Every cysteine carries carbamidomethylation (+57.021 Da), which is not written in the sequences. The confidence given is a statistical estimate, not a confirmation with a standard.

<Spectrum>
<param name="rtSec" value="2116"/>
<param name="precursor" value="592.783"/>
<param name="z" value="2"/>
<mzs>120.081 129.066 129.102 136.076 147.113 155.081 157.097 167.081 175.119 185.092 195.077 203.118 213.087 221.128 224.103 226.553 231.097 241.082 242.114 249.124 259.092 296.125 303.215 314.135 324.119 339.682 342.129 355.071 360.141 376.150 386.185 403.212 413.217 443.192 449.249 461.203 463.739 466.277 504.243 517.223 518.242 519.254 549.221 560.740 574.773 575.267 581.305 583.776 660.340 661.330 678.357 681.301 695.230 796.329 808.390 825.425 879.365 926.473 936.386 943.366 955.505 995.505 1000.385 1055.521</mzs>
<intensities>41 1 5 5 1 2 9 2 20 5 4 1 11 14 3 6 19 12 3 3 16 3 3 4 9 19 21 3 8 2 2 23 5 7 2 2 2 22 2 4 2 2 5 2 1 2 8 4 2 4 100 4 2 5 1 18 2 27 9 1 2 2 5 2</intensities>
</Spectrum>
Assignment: EETFPDYKR - 99%
Mods: none | Formula: C53H77N13O18 | Explained intensity: 75% | Cleavages seen: 8 of 8 | Protein's organism: Fervidobacterium pennivorans | Observed mass: 1183.551 Da | Termini: one end was not made by the enzyme | Order taken from the database: none
Peak identities:
120.081 imm(F)
136.076 imm(Y)
175.119 y1
185.092 PD-CO internal
213.087 PD internal
221.128 TF-CO internal
231.097 a2
241.082 b2-H2O
249.124 TF internal
259.092 b2
303.215 y2
339.682 y5++
342.129 b3-H2O
360.141 b3
376.150 PDY internal
413.217 y6++
449.249 y3-NH3
461.203 TFPD internal
463.739 y7++
466.277 y3
504.243 PDYK internal
519.254 y8-H2O++
581.305 y4
583.776 precursor-H2O++
660.340 y5-H2O
661.330 y5-NH3
678.357 y5
825.425 y6
926.473 y7
1055.521 y8

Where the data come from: The sample was sourced from Fervidobacterium pennivorans DSM 9078. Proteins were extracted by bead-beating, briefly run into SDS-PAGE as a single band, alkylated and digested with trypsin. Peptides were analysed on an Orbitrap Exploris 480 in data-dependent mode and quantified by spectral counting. Experimental condition: strain: DSM 9078; genome: CP003260. Digest: trypsin. Spectra from Orbitrap Exploris 480.